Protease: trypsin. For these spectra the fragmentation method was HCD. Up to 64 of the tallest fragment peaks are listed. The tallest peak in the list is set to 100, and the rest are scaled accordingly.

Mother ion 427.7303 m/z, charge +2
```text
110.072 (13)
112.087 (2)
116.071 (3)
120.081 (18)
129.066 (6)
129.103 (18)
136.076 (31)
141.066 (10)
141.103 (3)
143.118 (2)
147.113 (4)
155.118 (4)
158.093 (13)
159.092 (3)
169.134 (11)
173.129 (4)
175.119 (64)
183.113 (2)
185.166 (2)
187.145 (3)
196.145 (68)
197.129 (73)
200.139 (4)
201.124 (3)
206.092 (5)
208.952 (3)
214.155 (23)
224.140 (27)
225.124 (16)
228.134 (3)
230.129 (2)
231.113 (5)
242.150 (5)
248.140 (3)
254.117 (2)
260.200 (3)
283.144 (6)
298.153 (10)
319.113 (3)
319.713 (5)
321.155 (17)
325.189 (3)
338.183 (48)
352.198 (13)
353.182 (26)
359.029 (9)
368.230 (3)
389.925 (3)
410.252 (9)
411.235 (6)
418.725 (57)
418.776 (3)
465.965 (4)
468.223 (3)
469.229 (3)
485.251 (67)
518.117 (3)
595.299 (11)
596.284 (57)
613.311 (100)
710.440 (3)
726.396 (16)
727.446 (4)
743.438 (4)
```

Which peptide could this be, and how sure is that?
  QLQFYR | 0.99

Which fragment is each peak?
y1 175.119, y2 338.183, y3 485.251, y4 613.311, y5 726.396, b2 242.150, y1-17 158.093, y2-17 321.155, y3-17 468.223, y4-18 595.299, y4-17 596.284, b2-18 224.140, b2-17 225.124, b3-18 352.198, b3-17 353.182, a2 214.155, prec-18^2+ 418.725, Imm-R-17 112.087, Imm-F 120.081, Imm-Y 136.076